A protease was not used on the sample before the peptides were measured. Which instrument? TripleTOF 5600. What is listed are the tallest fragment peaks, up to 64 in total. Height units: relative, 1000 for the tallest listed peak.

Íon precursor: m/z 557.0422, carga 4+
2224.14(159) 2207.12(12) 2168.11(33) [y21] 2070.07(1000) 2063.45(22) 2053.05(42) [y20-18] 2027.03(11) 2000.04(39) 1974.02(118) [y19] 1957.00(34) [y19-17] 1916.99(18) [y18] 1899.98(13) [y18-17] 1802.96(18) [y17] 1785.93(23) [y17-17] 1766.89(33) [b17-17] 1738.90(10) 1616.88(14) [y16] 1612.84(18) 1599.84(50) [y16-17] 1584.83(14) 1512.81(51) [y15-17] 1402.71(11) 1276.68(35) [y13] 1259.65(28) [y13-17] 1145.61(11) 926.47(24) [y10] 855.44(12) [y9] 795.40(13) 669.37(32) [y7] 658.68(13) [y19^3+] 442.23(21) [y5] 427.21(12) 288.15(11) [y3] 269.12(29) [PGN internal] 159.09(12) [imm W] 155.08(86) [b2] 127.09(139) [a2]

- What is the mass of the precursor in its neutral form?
  2224.140 Da, calculated as (m/z − 1.00728) × 4.

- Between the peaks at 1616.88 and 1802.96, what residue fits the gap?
  The two peaks differ by 186.08; this matches tryptophan (W), residue mass 186.08.

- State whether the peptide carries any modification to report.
  Negative.

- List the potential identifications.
  1) GPPGNWSPRPPRAGEARPGPTA [0.99]

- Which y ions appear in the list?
  y3, y5, y7, y9, y10, y13, y16, y17, y18, y19 and y21.

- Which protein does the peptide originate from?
  Sequestosome-1 (SQSTM1, Q13501), residues 201 to 222.

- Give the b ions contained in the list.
  b2.

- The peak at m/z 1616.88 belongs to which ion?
  The ion observed at m/z 1616.88 is y16. It represents the last 16 residues (SPRPPRAGEARPGPTA), charge 1+.